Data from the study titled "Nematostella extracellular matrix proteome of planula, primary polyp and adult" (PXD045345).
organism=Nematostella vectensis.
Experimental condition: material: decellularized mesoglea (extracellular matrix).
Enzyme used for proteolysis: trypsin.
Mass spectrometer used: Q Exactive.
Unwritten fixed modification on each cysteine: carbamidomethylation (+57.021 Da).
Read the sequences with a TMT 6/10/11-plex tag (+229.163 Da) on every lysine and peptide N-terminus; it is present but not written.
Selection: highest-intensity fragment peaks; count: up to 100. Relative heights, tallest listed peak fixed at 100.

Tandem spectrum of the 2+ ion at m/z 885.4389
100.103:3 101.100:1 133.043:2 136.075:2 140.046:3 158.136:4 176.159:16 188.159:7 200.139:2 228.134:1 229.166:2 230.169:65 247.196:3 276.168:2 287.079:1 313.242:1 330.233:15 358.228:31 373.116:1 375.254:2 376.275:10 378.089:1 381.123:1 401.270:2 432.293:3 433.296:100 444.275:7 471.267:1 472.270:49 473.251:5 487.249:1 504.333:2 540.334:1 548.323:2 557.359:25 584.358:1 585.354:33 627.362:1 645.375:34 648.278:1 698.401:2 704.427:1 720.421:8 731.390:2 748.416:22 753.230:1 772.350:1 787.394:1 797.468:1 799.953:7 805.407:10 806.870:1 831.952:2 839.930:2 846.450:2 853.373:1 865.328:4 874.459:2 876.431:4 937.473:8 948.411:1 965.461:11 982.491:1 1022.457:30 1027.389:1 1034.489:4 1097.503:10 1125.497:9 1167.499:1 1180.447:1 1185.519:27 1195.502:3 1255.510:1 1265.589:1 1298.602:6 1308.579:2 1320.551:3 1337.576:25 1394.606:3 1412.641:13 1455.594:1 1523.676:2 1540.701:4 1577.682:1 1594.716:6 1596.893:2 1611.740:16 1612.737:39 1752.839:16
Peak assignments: 376.28: y1 +K | 433.30: y2 +G | 548.32: y3 +D | 645.38: y4 +P | 805.41: y5 +C | 1022.46: y7 +GC | 1185.52: y8 +Y | 1298.60: y9 +I | 1412.64: y10 +N | 358.23: b1 +Q | 472.27: b2 +N | 585.35: b3 +I | 748.42: b4 +Y | 965.46: b6 +GC | 1125.50: b7 +C | 1337.58: b9 +PD | 1394.61: b10 +G | 627.36: y4-18 | 787.39: y5-18 | 948.41: y6-17 | 1167.50: y8-18 | 731.39: b4-17 | 1320.55: b9-17 | 330.23: a1 | 444.28: a2 | 557.36: a3 | 720.42: a4 | 937.47: a6 | 1097.50: a7 | 876.43: prec-18(2+) | 200.14: int(NI-28) | 228.13: int(NI) | 373.12: int(CPD) | 378.09: int(GCC) | 381.12: int(YGC) | 133.04: immonium C(cam) | 136.08: immonium Y | 230.17: intact tag
Call: QNIYGCCPDGK - almost certain, 99%
PTMs: only the fixed ones | Molecular formula: C69[13C]8H122N18[15N]2O23S2 | Precursor error: -0.5 ppm | Share of listed intensity explained: 75% | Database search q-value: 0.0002 | Protein: ShKT domain-containing protein (NEMVEDRAFT_v1g214461, A7SMA6) | Position in protein: 47-57 | Measured neutral mass: 1768.863 Da